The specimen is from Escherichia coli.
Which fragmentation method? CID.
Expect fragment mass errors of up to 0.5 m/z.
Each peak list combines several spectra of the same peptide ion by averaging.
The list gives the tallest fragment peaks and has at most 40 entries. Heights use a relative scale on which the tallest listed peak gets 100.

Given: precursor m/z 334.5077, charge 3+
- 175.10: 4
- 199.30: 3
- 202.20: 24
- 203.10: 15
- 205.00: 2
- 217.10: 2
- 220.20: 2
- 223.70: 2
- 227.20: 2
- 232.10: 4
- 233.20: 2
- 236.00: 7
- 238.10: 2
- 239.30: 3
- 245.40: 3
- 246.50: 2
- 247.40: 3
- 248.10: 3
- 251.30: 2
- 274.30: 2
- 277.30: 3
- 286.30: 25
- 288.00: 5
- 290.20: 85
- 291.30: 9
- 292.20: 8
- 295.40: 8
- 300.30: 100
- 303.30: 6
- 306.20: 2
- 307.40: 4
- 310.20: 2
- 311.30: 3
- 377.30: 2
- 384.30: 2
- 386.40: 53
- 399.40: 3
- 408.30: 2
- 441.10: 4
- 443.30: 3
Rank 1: MVDGPVIDR
Chance of being right: 0.95
Modifications: none; Molecular formula: C42H72N12O14S; Backbone bonds with an ion: 3 of 8; Protein match: Citrate lyase subunit beta (citE, P0A9I1); Residues whose order the peaks leave open: M1-V2, D3-I7
Peaks accounted for: 175.10 -> y1 | 202.20 -> b4++ or y3++ | 290.20 -> y2 | 300.30 -> y5++ or b6++ | 386.40 -> y7++